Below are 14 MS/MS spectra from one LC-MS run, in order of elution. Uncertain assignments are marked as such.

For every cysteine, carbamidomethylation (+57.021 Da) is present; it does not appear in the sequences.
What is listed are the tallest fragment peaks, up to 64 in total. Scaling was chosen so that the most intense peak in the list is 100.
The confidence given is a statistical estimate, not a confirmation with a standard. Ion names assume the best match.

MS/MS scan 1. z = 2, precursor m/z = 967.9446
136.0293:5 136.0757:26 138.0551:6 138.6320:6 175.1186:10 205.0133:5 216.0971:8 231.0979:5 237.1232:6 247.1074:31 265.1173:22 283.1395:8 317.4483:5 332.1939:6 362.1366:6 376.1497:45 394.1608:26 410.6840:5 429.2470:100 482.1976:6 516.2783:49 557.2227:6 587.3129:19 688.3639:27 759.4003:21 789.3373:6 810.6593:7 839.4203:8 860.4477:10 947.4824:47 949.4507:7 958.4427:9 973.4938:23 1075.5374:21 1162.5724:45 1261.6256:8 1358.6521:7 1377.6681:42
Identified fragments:
136.0757 → imm(Y)
216.0971 → SQ internal
231.0979 → TE internal
237.1232 → a2
247.1074 → b2-H2O
265.1173 → b2
283.1395 → PGQ internal
332.1939 → y3
376.1497 → b3-H2O
394.1608 → b3
429.2470 → y4
516.2783 → y5
557.2227 → b4
587.3129 → y6
688.3639 → y7
759.4003 → y8
860.4477 → y9
947.4824 → y10
958.4427 → prec-H2O(2+)
1075.5374 → y11
1162.5724 → y12
1377.6681 → y14
Peptide call: YTEYSQSQSTATASPGQK with an M+1 precursor
P(correct): 0.99
Elemental formula: C81H124N22O33
Residues the ladder does not order: Y1-T2, S5-Q6, G16-K18

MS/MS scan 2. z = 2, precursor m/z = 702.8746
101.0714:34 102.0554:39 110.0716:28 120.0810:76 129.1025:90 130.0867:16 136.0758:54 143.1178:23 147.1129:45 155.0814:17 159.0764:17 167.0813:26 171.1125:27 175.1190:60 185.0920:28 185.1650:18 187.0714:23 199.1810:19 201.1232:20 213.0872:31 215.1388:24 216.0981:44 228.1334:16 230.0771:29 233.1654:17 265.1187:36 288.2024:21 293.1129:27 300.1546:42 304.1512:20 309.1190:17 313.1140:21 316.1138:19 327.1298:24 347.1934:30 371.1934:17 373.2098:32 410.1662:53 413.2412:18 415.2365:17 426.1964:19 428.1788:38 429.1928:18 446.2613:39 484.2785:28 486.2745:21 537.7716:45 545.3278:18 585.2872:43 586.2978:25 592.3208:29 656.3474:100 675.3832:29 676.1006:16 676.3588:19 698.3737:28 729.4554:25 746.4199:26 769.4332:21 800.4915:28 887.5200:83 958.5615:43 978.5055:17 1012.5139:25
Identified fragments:
102.0554 → a1
129.1025 → y1-H2O
130.0867 → y1-NH3
147.1129 → y1
213.0872 → b2-H2O
300.1546 → VAE internal
327.1298 → b3-H2O
347.1934 → y3
428.1788 → b4-H2O
446.2613 → y4
545.3278 → y5
729.4554 → y7
800.4915 → y8
887.5200 → y9
958.5615 → y10
Peptide call: ETNTASAALVVAEK with an M+1 precursor
P(correct): 0.99
Elemental formula: C59H102N16O23
Residues the ladder does not order: E1-T4, A8-L9, A12-E13

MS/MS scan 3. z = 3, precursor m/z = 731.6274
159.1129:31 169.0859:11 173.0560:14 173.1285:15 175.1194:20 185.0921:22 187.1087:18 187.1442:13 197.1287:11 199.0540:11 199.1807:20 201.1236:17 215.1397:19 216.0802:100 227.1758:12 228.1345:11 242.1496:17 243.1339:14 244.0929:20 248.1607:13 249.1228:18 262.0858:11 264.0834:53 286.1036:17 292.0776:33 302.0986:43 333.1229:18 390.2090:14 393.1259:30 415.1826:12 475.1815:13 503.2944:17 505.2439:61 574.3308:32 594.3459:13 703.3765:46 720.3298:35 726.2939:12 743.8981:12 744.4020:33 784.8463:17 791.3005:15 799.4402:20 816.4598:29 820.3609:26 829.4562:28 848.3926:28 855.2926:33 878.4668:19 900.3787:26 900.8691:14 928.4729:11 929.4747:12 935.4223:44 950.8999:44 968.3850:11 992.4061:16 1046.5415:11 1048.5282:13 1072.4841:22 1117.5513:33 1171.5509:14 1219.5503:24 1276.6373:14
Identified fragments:
248.1607 → y2
264.0834 → a2
292.0776 → b2
333.1229 → TCA internal
393.1259 → b3
505.2439 → y4
720.3298 → y7
784.8463 → y15(2+)
820.3609 → y16(2+)
848.3926 → y9
900.3787 → y17(2+)
935.4223 → y10
950.8999 → y18(2+)
1072.4841 → y11
1219.5503 → y12
Peptide call: CMTCAEGYFHSGAGSAPCTK with an M+1 precursor
P(correct): 0.99
Elemental formula: C89H134N26O31S4
Residues the ladder does not order: C1-M2, E6-Y8, G12-A13, G14-A16, P17-C18, T19-K20

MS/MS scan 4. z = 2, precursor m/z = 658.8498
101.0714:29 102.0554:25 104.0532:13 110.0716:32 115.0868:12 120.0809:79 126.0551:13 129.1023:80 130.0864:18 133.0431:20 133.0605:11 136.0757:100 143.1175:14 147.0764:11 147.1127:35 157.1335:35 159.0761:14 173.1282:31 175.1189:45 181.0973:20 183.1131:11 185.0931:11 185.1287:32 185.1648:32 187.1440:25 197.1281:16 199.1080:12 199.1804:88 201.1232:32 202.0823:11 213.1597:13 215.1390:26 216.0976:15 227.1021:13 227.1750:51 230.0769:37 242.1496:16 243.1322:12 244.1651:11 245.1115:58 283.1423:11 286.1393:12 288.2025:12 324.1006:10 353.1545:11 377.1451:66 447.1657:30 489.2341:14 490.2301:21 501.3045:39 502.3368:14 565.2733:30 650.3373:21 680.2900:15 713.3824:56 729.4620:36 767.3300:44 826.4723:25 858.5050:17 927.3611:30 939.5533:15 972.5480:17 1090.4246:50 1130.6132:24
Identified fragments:
102.0554 → imm(E)
120.0809 → imm(F)
129.1023 → y1-H2O
130.0864 → y1-NH3
147.1127 → y1
202.0823 → a2
230.0769 → b2
377.1451 → b3
490.2301 → b4
501.3045 → y4
713.3824 → y6
826.4723 → y7
939.5533 → y8
Peptide call: NDFIIPDPEKK with an M+1 precursor
P(correct): 0.99
Elemental formula: C60H94N14O19
Residues the ladder does not order: N1-D2, P6-D7, P8-K10

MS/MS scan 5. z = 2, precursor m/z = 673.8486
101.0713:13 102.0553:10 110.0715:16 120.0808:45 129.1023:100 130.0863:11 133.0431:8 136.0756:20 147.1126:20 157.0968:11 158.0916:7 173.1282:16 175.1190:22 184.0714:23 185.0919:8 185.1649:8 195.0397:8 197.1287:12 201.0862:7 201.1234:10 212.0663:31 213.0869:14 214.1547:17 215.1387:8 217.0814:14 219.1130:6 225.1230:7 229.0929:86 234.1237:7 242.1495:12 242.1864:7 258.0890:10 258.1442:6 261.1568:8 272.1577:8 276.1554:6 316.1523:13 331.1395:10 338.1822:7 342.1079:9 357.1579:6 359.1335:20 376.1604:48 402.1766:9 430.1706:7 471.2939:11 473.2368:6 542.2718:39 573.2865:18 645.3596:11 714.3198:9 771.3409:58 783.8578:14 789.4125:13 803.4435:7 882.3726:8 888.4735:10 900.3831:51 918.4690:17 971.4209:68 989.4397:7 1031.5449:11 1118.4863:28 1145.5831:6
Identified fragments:
101.0713 → imm(Q)
158.0916 → y1-NH3
175.1190 → y1
217.0814 → b2
316.1523 → b3
803.4435 → y8
918.4690 → y9
1031.5449 → y10
Peptide call: TDVIDSQLASAAR
P(correct): 0.75
Alternatives: none of these 0.25

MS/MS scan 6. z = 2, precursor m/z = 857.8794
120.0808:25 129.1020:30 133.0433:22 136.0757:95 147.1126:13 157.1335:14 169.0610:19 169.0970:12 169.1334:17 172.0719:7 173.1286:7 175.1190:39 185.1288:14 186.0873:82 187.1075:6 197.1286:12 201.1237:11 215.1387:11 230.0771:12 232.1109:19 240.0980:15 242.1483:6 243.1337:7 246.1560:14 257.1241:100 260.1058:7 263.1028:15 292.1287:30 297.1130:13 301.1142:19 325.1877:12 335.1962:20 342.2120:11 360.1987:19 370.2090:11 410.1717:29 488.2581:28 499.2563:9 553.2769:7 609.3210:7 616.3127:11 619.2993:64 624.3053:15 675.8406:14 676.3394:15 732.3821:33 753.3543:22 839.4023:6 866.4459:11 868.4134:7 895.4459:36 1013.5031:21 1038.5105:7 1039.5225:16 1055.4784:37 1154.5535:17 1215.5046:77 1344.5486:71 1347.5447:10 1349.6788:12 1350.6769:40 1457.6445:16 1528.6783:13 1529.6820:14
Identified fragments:
133.0433 → imm(C(cam))
136.0757 → imm(Y)
157.1335 → AL-CO internal
169.0610 → b2-NH3
175.1190 → y1
185.1288 → AL internal
186.0873 → b2
215.1387 → LE-CO internal
232.1109 → MQ-CO internal
240.0980 → b3-NH3
243.1337 → LE internal
246.1560 → y2
257.1241 → b3
260.1058 → MQ internal
342.2120 → a4
360.1987 → y3
370.2090 → b4
488.2581 → y4
499.2563 → b5
619.2993 → y5
732.3821 → y6
895.4459 → y7
1055.4784 → y8
1215.5046 → y9
1344.5486 → y10
1457.6445 → y11
1528.6783 → y12
1529.6820 → y12 iso1
Peptide call: GQALECCYIMQNAR with an M+1 precursor
P(correct): 0.99
Elemental formula: C69H112N22O23S3
Residues the ladder does not order: G1-Q2

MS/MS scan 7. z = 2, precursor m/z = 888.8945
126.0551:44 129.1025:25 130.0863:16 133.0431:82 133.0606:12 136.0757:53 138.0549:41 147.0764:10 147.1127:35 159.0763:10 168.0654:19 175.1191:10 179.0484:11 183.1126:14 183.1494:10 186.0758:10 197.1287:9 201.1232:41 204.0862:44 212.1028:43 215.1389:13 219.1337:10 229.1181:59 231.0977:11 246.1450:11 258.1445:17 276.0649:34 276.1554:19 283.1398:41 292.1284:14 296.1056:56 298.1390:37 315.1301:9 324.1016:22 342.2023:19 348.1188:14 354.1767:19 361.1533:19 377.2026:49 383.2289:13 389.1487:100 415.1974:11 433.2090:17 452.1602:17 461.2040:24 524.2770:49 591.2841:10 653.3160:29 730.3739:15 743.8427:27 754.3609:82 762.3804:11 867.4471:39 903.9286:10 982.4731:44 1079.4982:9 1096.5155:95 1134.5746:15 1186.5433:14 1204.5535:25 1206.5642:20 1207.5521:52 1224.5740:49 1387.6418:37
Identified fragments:
129.1025 → y1-H2O
130.0863 → y1-NH3
133.0431 → imm(C(cam))
136.0757 → imm(Y)
147.1127 → y1
197.1287 → IT-H2O internal
201.1232 → a2
215.1389 → IT internal
229.1181 → b2
231.0977 → TE internal
258.1445 → y2-H2O
276.0649 → DC internal
276.1554 → y2
292.1284 → YQ internal
296.1056 → CY-CO internal
324.1016 → CY internal
361.1533 → a3
377.2026 → y3
389.1487 → b3
452.1602 → CYQ internal
524.2770 → y4
653.3160 → y5
754.3609 → y6
867.4471 → y7
982.4731 → y8
1079.4982 → y9-NH3
1096.5155 → y9
1206.5642 → y10-H2O
1207.5521 → y10-NH3
1224.5740 → y10
1387.6418 → y11
Peptide call: LDCYQNDITEFTEK with an M+1 precursor
P(correct): 0.99
Elemental formula: C76H114N18O29S
Residues the ladder does not order: L1-D2

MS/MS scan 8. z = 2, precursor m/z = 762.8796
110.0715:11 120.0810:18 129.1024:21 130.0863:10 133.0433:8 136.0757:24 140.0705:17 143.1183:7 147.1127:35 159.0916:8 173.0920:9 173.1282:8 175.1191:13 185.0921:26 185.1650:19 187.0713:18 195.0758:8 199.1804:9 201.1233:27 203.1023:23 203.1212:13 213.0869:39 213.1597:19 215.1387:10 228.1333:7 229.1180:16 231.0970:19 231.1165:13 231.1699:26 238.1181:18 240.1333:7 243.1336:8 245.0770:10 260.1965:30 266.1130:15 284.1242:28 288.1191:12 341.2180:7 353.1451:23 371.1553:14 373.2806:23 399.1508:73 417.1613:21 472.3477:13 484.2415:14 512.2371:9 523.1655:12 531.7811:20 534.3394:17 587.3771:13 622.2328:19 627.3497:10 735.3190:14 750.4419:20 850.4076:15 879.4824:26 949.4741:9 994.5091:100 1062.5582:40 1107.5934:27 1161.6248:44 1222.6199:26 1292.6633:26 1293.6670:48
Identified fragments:
129.1024 → y1-H2O
130.0863 → y1-NH3
136.0757 → imm(Y)
147.1127 → y1
173.0920 → TA internal
185.1650 → VI-CO internal
187.0713 → AD internal
201.1233 → DI-CO internal
203.1023 → a2
213.0869 → b2-H2O
213.1597 → VI internal
229.1180 → DI internal
231.0970 → b2
245.0770 → DE internal
260.1965 → y2
284.1242 → b3-H2O
288.1191 → TAD internal
373.2806 → y3
399.1508 → b4-H2O
417.1613 → b4
472.3477 → y4
512.2371 → b5-H2O
523.1655 → DEYD internal
587.3771 → y5
750.4419 → y6
879.4824 → y7
994.5091 → y8
1107.5934 → y9
1222.6199 → y10
1293.6670 → y11
Peptide call: ETADIDEYDVILK with an M+1 precursor
P(correct): 0.99
Elemental formula: C67H106N14O26
Residues the ladder does not order: E1-T2

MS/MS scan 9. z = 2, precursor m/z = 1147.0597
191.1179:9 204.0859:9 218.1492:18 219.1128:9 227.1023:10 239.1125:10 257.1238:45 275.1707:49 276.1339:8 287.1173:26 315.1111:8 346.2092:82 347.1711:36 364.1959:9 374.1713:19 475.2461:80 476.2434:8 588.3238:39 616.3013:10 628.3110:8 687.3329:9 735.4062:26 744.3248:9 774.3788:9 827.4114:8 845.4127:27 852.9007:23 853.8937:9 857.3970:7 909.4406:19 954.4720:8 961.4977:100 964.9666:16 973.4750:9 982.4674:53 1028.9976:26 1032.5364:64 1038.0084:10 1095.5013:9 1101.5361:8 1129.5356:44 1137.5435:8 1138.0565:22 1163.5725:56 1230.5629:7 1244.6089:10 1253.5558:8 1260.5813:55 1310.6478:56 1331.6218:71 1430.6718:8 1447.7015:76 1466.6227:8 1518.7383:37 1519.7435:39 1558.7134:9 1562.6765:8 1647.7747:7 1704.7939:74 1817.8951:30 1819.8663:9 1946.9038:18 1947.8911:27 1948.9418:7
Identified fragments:
191.1179 → a2
218.1492 → y2
219.1128 → b2
227.1023 → PE internal
257.1238 → QQ internal
275.1707 → y3
276.1339 → FQ internal
346.2092 → y4
347.1711 → b3
374.1713 → PEF internal
475.2461 → y5
616.3013 → PEFIE internal
628.3110 → b6-NH3
687.3329 → PEFIEA internal
735.4062 → y7
774.3788 → b7
827.4114 → b8-H2O
845.4127 → b8
852.9007 → b15(2+)
909.4406 → b16(2+)
954.4720 → a9
961.4977 → y9
964.9666 → b17-H2O(2+)
973.4750 → y18(2+)
982.4674 → b9
1028.9976 → b19-H2O(2+)
1032.5364 → y10
1129.5356 → b10
1137.5435 → prec-H2O(2+)
1138.0565 → prec-NH3(2+)
1163.5725 → y11
1260.5813 → b11
1310.6478 → y12
1331.6218 → b12
1430.6718 → y13-NH3
1447.7015 → y13
1518.7383 → y14
1519.7435 → y14 iso1
1647.7747 → y15
1704.7939 → b15
1946.9038 → b17
1947.8911 → b17 iso1
Peptide call: AFQQLGEAHFMAPEFIEAGAK with an M+1 precursor
P(correct): 0.99
Elemental formula: C105H154N26O30S
Residues the ladder does not order: A1-F2, Q4-G6, P13-E14, A20-K21

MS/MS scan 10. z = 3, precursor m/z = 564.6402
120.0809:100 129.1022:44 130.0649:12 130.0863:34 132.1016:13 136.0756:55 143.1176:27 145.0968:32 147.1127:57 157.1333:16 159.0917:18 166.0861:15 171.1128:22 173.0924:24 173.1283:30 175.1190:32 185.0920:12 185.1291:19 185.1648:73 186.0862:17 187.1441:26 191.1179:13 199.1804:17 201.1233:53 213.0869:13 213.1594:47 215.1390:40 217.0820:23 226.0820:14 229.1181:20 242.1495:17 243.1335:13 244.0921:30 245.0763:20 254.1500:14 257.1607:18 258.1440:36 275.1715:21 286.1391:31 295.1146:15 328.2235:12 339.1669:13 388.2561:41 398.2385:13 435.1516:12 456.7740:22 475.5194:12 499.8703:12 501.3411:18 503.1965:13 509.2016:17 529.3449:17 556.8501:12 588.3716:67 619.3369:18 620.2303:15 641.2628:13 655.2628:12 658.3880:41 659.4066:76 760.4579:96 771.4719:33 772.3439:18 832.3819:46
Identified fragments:
120.0809 → imm(F)
129.1022 → y1-H2O
130.0863 → y1-NH3
145.0968 → TA-CO internal
147.1127 → y1
173.0924 → TA internal
173.1283 → VT-CO internal
185.1648 → a2
186.0862 → GQ internal
201.1233 → VT internal
213.1594 → b2
242.1495 → LQ internal
257.1607 → y2-H2O
258.1440 → y2-NH3
275.1715 → y2
388.2561 → y3
398.2385 → b4
435.1516 → GFDD internal
501.3411 → y4
588.3716 → y5
659.4066 → y6
760.4579 → y7
832.3819 → b8
Peptide call: LVGQGFDDVTASILQK with an M+1 precursor
P(correct): 0.99
Elemental formula: C75H123N19O25
Residues the ladder does not order: L1-V2, G3-Q4, G5-D8

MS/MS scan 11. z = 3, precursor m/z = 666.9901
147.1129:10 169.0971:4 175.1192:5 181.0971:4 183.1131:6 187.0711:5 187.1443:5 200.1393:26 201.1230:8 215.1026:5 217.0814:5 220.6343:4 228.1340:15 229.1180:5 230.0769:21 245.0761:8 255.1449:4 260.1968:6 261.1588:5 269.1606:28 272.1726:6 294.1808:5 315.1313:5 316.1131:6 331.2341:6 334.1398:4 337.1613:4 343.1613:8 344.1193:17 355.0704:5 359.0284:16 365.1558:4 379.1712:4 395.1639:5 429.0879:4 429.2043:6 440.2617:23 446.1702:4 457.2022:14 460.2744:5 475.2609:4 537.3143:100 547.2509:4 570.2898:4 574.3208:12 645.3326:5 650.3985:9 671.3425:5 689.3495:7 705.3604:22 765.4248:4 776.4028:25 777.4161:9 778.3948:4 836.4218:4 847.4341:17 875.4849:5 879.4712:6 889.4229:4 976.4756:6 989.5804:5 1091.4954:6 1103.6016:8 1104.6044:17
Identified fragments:
147.1129 → y1
215.1026 → b2
260.1968 → y2
315.1313 → NEA internal
316.1131 → ADE internal
331.2341 → y3
334.1398 → FAD internal
446.1702 → AMNE internal
460.2744 → y4
574.3208 → y5
671.3425 → b6-H2O
689.3495 → b6
705.3604 → y6
776.4028 → y7
836.4218 → b7
847.4341 → y8
976.4756 → y9
1091.4954 → y10
Peptide call: VDYPTLFADEAAMNEALK with an M+1 precursor
P(correct): 0.99
Elemental formula: C89H136N20O30S
Residues the ladder does not order: V1-D2, Y3-L6

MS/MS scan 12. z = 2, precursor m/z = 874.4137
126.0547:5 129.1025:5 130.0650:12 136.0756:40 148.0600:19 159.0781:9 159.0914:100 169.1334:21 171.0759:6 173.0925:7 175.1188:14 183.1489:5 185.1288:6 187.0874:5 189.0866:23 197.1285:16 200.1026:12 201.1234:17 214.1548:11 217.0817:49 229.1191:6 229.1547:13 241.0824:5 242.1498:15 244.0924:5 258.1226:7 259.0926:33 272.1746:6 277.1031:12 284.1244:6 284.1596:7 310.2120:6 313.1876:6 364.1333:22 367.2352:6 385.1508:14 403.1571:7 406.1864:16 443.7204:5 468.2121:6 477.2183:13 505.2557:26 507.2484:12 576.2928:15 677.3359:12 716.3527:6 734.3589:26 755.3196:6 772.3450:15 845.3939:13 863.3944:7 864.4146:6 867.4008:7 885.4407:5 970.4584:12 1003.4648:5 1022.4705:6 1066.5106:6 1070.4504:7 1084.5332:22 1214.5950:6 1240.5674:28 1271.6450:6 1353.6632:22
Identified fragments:
148.0600 → y1
159.0914 → imm(W)
214.1548 → a2
242.1498 → b2
259.0926 → y2-H2O
277.1031 → y2
313.1876 → AIQ internal
364.1333 → y3
468.2121 → b4-NH3
477.2183 → y4
755.3196 → b7-NH3
772.3450 → b7
885.4407 → b8
1066.5106 → b10-H2O
1084.5332 → b10
Peptide call: QIQDSEAIQAWLSEE with an M+1 precursor
P(correct): 0.99
Elemental formula: C75H115N19O29
Residues the ladder does not order: Q1-I2, Q3-A7, Q9-A10

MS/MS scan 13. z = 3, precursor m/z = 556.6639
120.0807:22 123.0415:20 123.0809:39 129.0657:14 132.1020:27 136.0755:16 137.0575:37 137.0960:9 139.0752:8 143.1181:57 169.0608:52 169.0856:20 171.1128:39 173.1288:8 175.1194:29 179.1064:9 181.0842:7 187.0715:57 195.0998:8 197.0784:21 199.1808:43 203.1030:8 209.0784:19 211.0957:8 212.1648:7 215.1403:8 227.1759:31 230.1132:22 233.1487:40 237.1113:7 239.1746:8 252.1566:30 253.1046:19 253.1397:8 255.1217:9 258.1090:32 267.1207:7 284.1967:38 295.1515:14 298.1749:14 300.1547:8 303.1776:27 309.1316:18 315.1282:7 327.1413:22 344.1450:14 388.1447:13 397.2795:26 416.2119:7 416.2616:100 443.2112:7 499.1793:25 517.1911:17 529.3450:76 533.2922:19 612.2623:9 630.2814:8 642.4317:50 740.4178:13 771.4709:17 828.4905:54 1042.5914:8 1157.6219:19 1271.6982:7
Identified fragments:
143.1181 → a2
171.1128 → b2
175.1194 → y1
284.1967 → b3
300.1547 → GEL internal
303.1776 → y2
344.1450 → LDD internal
397.2795 → b4
416.2616 → y3
443.2112 → LDDV internal
529.3450 → y4
642.4317 → y5
740.4178 → b7
771.4709 → y6
828.4905 → y7
1042.5914 → y9
1157.6219 → y10
Peptide call: AVILLDDVGELILQR with an M+1 precursor
P(correct): 0.99
Elemental formula: C75H131N19O23
Residues the ladder does not order: A1-V2

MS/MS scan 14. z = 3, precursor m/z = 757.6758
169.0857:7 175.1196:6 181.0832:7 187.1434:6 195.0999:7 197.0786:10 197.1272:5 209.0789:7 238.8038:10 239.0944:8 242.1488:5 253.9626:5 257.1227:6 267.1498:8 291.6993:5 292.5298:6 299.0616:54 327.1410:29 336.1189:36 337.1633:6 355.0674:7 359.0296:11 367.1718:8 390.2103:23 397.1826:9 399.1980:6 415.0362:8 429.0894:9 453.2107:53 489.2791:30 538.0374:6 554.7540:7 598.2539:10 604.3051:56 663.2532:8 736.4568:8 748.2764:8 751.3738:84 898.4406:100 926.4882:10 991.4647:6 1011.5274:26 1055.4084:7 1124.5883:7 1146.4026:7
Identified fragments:
175.1196 → y1
336.1189 → b3
390.2103 → y3
489.2791 → y4
598.2539 → b5
604.3051 → y5
751.3738 → y6
898.4406 → y7
1011.5274 → y8
1146.4026 → b10
Peptide call: DGYYVDSDACLLFFDVTNR with an M+1 precursor
P(correct): 0.99
Elemental formula: C101H144N24O34S
Residues the ladder does not order: D1-Y3, Y4-V5, D6-C10, T17-N18

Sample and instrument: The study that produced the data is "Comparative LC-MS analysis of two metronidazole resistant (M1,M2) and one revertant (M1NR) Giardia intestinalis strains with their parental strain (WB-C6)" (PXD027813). The sample was taken from Giardia lamblia ATCC 50803. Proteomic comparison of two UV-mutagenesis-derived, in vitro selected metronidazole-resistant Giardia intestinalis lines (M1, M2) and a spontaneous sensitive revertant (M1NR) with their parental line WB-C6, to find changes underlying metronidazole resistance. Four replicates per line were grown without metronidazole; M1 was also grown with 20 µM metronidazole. Trophozoites grown to 80% confluence in TYI-S-33, PBS-washed pellets lysed in octyl glucopyranoside/6 M urea, reduced, alkylated, on-filter trypsin digest; label-free 150 min C18 reversed-phase gradient on Q Exactive Plus Orbitrap. Experimental condition: material: trophozoite cells; medium: TYI-S-33; strain: WB-C6; genotype: parental, metronidazole sensitive. Digest: trypsin. Which instrument and fragmentation? Q Exactive Plus and HCD.